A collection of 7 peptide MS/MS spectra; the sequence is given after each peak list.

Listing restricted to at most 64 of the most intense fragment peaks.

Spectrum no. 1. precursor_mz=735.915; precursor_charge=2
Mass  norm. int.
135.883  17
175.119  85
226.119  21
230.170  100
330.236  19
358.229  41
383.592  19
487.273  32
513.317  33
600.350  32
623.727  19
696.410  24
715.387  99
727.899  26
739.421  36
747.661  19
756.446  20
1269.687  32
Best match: [+229.1629]-QELDSRPQLR - high
Modified residues: a TMT 6/10/11-plex tag on the N-terminus
Formula: C59[13C]4H108N19[15N]O20
Residues whose order the peaks leave open: S5-R6, P7-L9
Annotation:
| m/z | ion |
|---|---|
| 230.170 | intact tag |
| 715.387 | b4 |
| 175.119 | y1 |
| 358.229 | b1 |
| 739.421 | y6-NH3 |
| 513.317 | y4 |
| 600.350 | b3 |
| 487.273 | b2 |
| 226.119 | int(PQ) |
| 756.446 | y6 |
| 330.236 | a1 |

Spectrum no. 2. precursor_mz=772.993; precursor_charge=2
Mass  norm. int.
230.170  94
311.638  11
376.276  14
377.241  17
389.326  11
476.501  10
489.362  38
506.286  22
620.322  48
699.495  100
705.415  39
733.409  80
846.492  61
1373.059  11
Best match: [+229.1629]-FENLIPILK[+229.1629] - high
Modified residues: a TMT 6/10/11-plex tag on the N-terminus and a TMT 6/10/11-plex tag on K9
Formula: C69[13C]8H127N13[15N]2O17
Residues whose order the peaks leave open: P6-I7
Annotation:
| m/z | ion |
|---|---|
| 699.495 | y4 |
| 230.170 | intact tag |
| 733.409 | b4 |
| 846.492 | b5 |
| 620.322 | b3 |
| 705.415 | a4 |
| 489.362 | y2 |
| 506.286 | b2 |
| 377.241 | b1 |
| 376.276 | y1 |

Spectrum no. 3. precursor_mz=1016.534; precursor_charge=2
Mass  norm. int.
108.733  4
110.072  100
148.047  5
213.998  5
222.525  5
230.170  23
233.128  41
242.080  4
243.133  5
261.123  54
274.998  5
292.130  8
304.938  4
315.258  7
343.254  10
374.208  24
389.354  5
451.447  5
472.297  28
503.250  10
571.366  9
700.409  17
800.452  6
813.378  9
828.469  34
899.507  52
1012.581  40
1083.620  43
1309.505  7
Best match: [+229.1629]-IEVEQALAHPYLEQY - high
Modified residues: a TMT 6/10/11-plex tag on the N-terminus
Formula: C91[13C]4H143N20[15N]O28
Residues whose order the peaks leave open: H9-Y15
Annotation:
| m/z | ion |
|---|---|
| 110.072 | immonium H |
| 261.123 | int(PY) |
| 899.507 | b6 |
| 1083.620 | b8 |
| 233.128 | int(PY-CO) |
| 1012.581 | b7 |
| 828.469 | b5 |
| 472.297 | b2 |
| 374.208 | int(PYL) |
| 230.170 | intact tag |
| 700.409 | b4 |
| 343.254 | b1 |
| 503.250 | int(PYLE) |
| 571.366 | b3 |
| 292.130 | y2-H2O |
| 315.258 | a1 |
| 243.133 | int(LE) |

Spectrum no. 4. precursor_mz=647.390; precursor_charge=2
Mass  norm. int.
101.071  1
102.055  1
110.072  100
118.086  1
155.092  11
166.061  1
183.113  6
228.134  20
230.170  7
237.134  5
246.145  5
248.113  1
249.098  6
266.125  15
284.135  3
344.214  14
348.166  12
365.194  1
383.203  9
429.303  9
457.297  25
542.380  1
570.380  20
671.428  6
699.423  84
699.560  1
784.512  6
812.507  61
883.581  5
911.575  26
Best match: [+229.1629]-NIIELVHQV - high
Modified residues: a TMT 6/10/11-plex tag on the N-terminus
Formula: C56[13C]4H101N14[15N]O16
Residues whose order the peaks leave open: none
Annotation:
| m/z | ion |
|---|---|
| 110.072 | immonium H |
| 699.423 | b4 |
| 812.507 | b5 |
| 911.575 | b6 |
| 457.297 | b2 |
| 228.134 | y2-H2O |
| 570.380 | b3 |
| 266.125 | int(HQ) |
| 344.214 | b1 |
| 429.303 | a2 |
| 383.203 | y3 |
| 230.170 | intact tag |
| 671.428 | a4 |
| 784.512 | a5 |
| 883.581 | a6 |
| 246.145 | y2 |
| 237.134 | int(VH) |
| 118.086 | y1 |
| 101.071 | immonium Q |
| 102.055 | immonium E |
| 365.194 | y3-H2O |

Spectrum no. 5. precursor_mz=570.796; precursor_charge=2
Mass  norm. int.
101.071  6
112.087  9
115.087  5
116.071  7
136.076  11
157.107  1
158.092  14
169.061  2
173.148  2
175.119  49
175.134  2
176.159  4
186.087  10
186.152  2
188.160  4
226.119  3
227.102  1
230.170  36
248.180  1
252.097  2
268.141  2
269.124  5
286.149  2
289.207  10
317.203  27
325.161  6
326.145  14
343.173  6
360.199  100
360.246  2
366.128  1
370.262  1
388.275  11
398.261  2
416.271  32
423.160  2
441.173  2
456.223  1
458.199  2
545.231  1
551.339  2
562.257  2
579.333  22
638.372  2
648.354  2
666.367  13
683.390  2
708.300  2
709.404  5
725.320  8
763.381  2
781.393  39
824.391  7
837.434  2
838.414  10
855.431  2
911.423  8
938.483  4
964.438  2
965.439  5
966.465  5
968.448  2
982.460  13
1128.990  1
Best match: [+229.1629]-SVYSDGQR - high
Modified residues: a TMT 6/10/11-plex tag on the N-terminus
Formula: C45[13C]4H78N13[15N]O17
Residues whose order the peaks leave open: none
Annotation:
| m/z | ion |
|---|---|
| 360.199 | y3 |
| 175.119 | y1 |
| 781.393 | b5 |
| 230.170 | intact tag |
| 416.271 | b2 |
| 317.203 | b1 |
| 579.333 | b3 |
| 158.092 | y1-NH3 |
| 666.367 | b4 |
| 136.076 | immonium Y |
| 388.275 | a2 |
| 186.087 | int(GQ) |
| 289.207 | a1 |
| 838.414 | b6 |
| 112.087 | immonium R-NH3 |
| 725.320 | y6 |
| 824.391 | y7 |
| 101.071 | immonium Q |
| 343.173 | y3-NH3 |
| 966.465 | b7 |
| 938.483 | a7 |
| 562.257 | y5 |
| 648.354 | b4-H2O |
| 763.381 | b5-H2O |
| 398.261 | b2-H2O |
| 458.199 | y4-NH3 |
| 551.339 | a3 |
| 708.300 | y6-NH3 |
| 286.149 | y2-NH3 |
| 638.372 | a4 |
| 545.231 | y5-NH3 |
| 366.128 | int(YSD) |
| 157.107 | y1-H2O |

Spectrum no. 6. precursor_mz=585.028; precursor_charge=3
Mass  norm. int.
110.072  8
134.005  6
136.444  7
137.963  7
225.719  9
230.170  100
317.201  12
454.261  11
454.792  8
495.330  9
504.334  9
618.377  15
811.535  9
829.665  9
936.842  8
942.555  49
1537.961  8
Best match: [+229.1629]-SHK[+229.1629]PVQNQK[+229.1629] - high
Modified residues: a TMT 6/10/11-plex tag on the N-terminus, a TMT 6/10/11-plex tag on K3 and a TMT 6/10/11-plex tag on K9
Formula: C69[13C]12H136N19[15N]3O20
Residues whose order the peaks leave open: V5-Q6, Q8-K9
Annotation:
| m/z | ion |
|---|---|
| 230.170 | intact tag |
| 942.555 | y6 |
| 618.377 | y3 |
| 317.201 | b1 |
| 454.261 | b2 |
| 504.334 | y2 |
| 454.792 | b4++ |
| 110.072 | immonium H |

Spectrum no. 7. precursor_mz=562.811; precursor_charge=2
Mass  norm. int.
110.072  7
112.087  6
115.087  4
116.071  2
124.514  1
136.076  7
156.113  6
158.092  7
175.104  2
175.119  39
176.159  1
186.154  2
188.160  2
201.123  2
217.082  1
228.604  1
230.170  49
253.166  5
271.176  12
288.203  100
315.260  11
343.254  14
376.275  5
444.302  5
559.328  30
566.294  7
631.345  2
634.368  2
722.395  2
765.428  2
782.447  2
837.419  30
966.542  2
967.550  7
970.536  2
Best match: [+229.1629]-LTDYDIR - high
Modified residues: a TMT 6/10/11-plex tag on the N-terminus
Formula: C47[13C]4H82N11[15N]O16
Residues whose order the peaks leave open: none
Annotation:
| m/z | ion |
|---|---|
| 288.203 | y2 |
| 230.170 | intact tag |
| 175.119 | y1 |
| 837.419 | b5 |
| 559.328 | b3 |
| 343.254 | b1 |
| 271.176 | y2-NH3 |
| 315.260 | a1 |
| 566.294 | y4 |
| 158.092 | y1-NH3 |
| 136.076 | immonium Y |
| 112.087 | immonium R-NH3 |
| 444.302 | b2 |
| 722.395 | b4 |
| 217.082 | int(TD) |

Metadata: Species of origin: Homo sapiens. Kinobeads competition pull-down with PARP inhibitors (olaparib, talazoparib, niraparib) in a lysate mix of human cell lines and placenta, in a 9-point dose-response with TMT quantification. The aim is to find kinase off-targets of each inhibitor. Proteins were cut into peptides with trypsin.